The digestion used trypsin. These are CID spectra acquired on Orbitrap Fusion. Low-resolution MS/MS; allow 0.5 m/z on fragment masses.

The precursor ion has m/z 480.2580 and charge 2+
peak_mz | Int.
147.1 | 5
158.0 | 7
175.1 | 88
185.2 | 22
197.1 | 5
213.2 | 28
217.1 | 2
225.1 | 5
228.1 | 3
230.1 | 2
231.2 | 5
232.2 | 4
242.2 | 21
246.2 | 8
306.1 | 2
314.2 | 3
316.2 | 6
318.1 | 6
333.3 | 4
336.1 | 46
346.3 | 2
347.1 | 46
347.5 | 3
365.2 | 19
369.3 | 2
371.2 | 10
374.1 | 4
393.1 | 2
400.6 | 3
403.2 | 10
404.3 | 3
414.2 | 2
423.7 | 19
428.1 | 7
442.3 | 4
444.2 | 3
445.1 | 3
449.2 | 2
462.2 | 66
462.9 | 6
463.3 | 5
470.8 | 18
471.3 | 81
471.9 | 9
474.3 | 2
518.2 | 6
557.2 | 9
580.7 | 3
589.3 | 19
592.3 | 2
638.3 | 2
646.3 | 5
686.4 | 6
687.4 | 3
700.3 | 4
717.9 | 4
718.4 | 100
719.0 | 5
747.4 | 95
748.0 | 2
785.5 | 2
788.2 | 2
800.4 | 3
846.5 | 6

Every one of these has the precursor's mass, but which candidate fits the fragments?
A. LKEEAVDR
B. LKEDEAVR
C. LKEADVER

Candidate C. How many b and y ions match? 10 for A, 11 for B and 13 for C.

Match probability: 0.99
Peak identities: [(718.4, "y6"), (175.1, "y1"), (471.3, "parent-H2O²⁺"), (242.2, "b2"), (423.7, "y7²⁺"), (589.3, "y5"), (403.2, "y3"), (371.2, "b3"), (557.2, "b5"), (518.2, "y4"), (846.5, "y7"), (225.1, "b2-NH3"), (442.3, "b4"), (700.3, "y6-H2O"), (404.3, "y3 13C"), (785.5, "b7"), (638.3, "b6-H2O")]